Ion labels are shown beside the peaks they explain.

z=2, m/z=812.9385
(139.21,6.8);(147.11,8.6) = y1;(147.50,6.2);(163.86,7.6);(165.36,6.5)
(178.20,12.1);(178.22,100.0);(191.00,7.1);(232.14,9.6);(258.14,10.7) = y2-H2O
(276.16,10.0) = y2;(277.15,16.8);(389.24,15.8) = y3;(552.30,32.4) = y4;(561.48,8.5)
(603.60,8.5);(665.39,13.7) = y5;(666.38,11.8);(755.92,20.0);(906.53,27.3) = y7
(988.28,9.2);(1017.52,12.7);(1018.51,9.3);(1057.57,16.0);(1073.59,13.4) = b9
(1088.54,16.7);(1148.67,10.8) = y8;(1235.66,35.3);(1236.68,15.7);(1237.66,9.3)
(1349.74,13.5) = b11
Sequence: GAFNSK(gg)QLLYLEK - confident, 99%
Mods: a diglycine remnant of ubiquitin on K6; Molecular formula: C74H117N19O22; Monoisotopic mass: 1623.8621 Da; Mass error: +0.2 ppm; Matched intensity: 31%; Bond coverage: 7 of 12; Residues whose order the peaks leave open: G1-S5, Q7-L8

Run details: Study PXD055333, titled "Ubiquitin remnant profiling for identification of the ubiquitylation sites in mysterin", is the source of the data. Source species: Homo sapiens. Recorded for this sample: strain: HEK293T; material: cells; genotype: mysterin RING finger mutant (H4014N) overexpression; extract: K-ε-GG ubiquitin remnant peptide enrichment. Proteins were cut into peptides with trypsin. The instrument in this experiment was Orbitrap Fusion Lumos; ions were fragmented by HCD.